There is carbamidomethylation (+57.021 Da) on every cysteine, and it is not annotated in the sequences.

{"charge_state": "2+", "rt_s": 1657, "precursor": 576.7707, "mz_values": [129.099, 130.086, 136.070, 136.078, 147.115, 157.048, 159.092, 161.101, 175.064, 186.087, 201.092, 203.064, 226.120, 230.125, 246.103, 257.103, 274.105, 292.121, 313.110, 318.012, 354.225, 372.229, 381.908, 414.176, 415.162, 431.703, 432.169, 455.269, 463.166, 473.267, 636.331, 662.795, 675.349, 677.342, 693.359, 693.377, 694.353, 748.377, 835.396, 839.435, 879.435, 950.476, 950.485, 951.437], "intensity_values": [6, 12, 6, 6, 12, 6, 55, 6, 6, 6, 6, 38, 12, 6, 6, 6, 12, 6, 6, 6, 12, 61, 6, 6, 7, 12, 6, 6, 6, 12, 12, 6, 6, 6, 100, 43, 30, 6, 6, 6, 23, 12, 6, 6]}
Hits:
- SDAWGYTPQK | firm, 99%
PTMs: none
Elemental formula: C52H73N13O17
Monoisotopic mass: 1151.5247 Da
Bond coverage: 7 of 9
Neutral mass: 1151.527 Da
Order taken from the database: S1-D2, P8-Q9
Peak assignments: 147.115 y1, 372.229 y3, 473.267 y4, 636.331 y5, 693.359 y6, 879.435 y7, 950.476 y8, 203.064 b2, 274.105 b3, 130.086 y1-NH3, 455.269 y4-H2O, 675.349 y6-H2O, 431.703 y7-NH3++, 246.103 a3, 226.120 int. PQ, 136.078 imm(Y), 159.092 imm(W), 694.353 y6 M+1

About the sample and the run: Species of origin: Vitis vinifera. Apoplastic fluid from vacuum-infiltrated leaves; proteins precipitated with ammonium acetate in methanol, separated by 1D gel into two fractions, in-gel trypsin digestion; nanoLC425 Eksigent coupled to a TripleTOF 6600, search against NCBI Vitis vinifera. Conditions of this sample: material: leaf apoplastic fluid; extract: apoplastic proteins, methanol/ammonium acetate precipitated, in-gel trypsin digest. Protease for the digest: trypsin. Instrument: TripleTOF 6600.